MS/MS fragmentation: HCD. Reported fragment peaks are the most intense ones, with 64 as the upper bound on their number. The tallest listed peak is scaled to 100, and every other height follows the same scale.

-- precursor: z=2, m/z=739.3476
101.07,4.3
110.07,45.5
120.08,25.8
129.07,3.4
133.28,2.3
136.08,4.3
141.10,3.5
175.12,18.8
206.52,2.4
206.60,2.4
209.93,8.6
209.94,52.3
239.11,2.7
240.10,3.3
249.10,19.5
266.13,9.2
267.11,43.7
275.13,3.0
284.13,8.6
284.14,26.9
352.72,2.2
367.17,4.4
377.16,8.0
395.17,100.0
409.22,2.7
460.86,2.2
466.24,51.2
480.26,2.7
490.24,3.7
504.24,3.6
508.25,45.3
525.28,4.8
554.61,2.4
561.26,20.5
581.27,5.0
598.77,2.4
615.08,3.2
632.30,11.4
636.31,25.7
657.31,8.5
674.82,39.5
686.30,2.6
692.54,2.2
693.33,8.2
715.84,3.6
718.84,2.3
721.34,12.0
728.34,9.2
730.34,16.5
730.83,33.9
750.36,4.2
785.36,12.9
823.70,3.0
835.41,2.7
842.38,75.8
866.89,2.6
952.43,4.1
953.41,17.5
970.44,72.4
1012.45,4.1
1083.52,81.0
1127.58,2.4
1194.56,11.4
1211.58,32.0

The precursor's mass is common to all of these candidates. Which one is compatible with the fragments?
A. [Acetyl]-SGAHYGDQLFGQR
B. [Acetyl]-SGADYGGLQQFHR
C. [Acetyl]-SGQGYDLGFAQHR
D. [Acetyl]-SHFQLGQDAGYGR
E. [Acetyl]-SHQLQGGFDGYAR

E, i.e. [Acetyl]-SHQLQGGFDGYAR. Matched b and y ion counts: 4 for A, 2 for B, 2 for C, 4 for D and 18 for E.

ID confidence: firm
Peak labels:
mz,ion
101.07,imm(Q)
110.07,imm(H)
120.08,imm(F)
136.08,imm(Y)
175.12,y1
239.11,a2
249.10,b2-H2O
266.13,internal HQ
267.11,b2
367.17,a3
377.16,b3-H2O
395.17,b3
409.22,y3
466.24,y4
480.26,a4
490.24,b4-H2O
508.25,b4
581.27,y5
636.31,b5
674.82,y12^2
693.33,b6
728.34,y6
730.34,parent-H2O^2
730.83,parent-NH3^2
750.36,b7
785.36,y7
842.38,y8
952.43,y9-H2O
953.41,y9-NH3
970.44,y9
1012.45,b9
1083.52,y10
1194.56,y11-NH3
1211.58,y11